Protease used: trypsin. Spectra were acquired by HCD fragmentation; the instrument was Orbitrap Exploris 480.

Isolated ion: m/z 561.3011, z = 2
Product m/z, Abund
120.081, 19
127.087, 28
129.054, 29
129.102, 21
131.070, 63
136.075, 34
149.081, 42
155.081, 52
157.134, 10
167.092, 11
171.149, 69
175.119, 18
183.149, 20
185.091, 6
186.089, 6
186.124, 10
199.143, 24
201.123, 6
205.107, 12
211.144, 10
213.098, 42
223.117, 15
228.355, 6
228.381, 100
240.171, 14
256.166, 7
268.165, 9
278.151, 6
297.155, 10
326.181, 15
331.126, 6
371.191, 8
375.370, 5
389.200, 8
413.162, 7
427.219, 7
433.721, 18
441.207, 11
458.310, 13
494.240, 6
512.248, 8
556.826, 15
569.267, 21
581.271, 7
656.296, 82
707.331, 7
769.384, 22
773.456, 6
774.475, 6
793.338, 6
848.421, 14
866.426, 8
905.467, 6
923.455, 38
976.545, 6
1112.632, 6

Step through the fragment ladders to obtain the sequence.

Converting the precursor at m/z 561.3011 (2+) to neutral mass gives 1120.588 Da.

y series | from C-terminus | start H2O + H+ (19.018):
y2 213.098: +194.080 = a gap consistent with G + H
y3 326.181: +113.083 = L/I
y4 441.207: +115.026 = D
y5 512.248: +71.041 = A
y6 569.267: +57.019 = G
y7 656.296: +87.029 = S
y8 769.384: +113.088 = L/I
y9 866.426: +97.042 = P
y10 923.455: +57.029 = G
Last y -> MH+ (whole peptide): 198.14 = a mass that would fit V + V

b ions in order from the N-terminus, measured from a proton (1.007):
b2 199.143: +198.136 = a mass that would fit V + V
b3 256.166: +57.023 = G

Sequence with mass gaps: {198.136}GPLSGADL{194.080}. Each L may be isoleucine.

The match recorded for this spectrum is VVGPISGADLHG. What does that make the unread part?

198.136 = VV (calculated 198.137)
194.080 = HG (calculated 194.080)
The whole peptide comes to 1120.588 Da, against 1120.588 measured.

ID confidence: 99%
Fragment matches:
171.149 → a2
199.143 → b2
213.098 → y2
256.166 → b3
268.165 → int. GPI
326.181 → y3
331.126 → int. SGAD
433.721 → y9^2+
441.207 → y4
494.240 → y5-H2O
512.248 → y5
569.267 → y6
656.296 → y7
769.384 → y8
848.421 → y9-H2O
866.426 → y9
923.455 → y10